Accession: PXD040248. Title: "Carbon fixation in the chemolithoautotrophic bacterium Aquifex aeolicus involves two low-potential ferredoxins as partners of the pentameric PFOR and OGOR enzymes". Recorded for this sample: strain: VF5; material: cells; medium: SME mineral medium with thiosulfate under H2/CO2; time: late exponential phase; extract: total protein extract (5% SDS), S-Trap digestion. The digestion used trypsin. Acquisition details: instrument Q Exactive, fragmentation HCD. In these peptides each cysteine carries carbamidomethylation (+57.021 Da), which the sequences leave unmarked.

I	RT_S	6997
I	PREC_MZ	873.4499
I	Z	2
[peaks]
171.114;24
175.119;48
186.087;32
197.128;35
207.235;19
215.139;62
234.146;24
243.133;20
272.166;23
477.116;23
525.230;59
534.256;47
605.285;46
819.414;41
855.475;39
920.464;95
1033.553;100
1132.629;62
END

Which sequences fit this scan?
EIGQDAVLTTLAGQDSK
How sure: firm

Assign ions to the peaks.
234.15 is y2+ +SK; 534.26 is y5+ +GQD; 605.29 is y6+ +A; 819.41 is y8+ +TL; 920.46 is y9+ +T; 1033.55 is y10+ +L; 1132.63 is y11+ +V; 243.13 is b2+ +EI; 525.23 is b5-H2O+; 215.14 is a2+; 171.11 is int(IG); 186.09 is int(GQ)

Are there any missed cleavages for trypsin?
Zero.